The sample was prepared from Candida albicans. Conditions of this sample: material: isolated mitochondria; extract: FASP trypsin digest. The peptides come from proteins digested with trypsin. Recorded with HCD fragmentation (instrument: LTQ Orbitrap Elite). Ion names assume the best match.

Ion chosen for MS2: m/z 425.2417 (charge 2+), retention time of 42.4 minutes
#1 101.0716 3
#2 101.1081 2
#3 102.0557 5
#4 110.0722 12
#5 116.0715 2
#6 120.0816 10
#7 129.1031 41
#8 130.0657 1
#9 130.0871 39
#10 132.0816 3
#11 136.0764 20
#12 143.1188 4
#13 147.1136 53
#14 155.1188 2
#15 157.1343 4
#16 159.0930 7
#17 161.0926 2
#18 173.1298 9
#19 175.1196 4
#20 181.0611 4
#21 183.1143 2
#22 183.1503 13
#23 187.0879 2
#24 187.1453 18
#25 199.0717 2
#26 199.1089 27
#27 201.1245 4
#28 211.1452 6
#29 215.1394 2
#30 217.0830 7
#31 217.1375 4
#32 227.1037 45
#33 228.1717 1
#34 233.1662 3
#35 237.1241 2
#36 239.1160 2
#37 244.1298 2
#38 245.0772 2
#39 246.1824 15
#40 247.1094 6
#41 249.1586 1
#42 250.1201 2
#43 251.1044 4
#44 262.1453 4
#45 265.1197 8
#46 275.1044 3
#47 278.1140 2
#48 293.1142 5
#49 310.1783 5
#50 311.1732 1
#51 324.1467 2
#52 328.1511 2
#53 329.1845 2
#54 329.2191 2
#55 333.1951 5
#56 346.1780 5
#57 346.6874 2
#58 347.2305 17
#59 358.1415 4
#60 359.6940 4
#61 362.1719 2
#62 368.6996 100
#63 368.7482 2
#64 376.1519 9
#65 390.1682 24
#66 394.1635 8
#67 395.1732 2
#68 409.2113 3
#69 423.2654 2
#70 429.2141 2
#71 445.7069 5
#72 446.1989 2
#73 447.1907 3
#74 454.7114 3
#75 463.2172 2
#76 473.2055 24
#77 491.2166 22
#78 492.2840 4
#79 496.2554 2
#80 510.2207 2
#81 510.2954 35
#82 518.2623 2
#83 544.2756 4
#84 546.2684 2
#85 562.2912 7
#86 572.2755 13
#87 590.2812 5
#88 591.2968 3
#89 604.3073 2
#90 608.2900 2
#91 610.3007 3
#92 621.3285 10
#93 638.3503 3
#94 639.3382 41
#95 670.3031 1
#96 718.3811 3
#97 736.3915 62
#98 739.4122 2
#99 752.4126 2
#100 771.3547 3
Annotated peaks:
101.11 → imm. K
102.06 → imm. E
129.10 → y1-18
130.09 → y1-17
136.08 → imm. Y
147.11 → y1
173.13 → int(TV-28)
183.11 → int(TV-18)
183.15 → a2
199.11 → int(PE-28)
201.12 → int(TV)
211.15 → b2
227.10 → int(PE)
228.17 → y2-18
237.12 → int(YT-28)
246.18 → y2
247.11 → int(YT-18)
265.12 → int(YT)
275.10 → int(EY-18)
293.11 → int(EY)
329.22 → y3-18
347.23 → y3
359.69 → y6-18(2+)
368.70 → y6(2+)
376.15 → int(EYT-18)
390.17 → int(PEY)
394.16 → int(EYT)
491.22 → int(PEYT)
492.28 → y4-18
510.30 → y4
590.28 → int(PEYTV)
621.33 → y5-18
639.34 → y5
718.38 → y6-18
736.39 → y6
Suggested sequence: LPEYTVK (99%)
Molecular formula: C40H64N8O12 | Cleavages seen: 6 of 6 | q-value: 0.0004 | From protein: Mitochondrial thiamine pyrophosphate carrier 1 (MIR1, Q5AP79)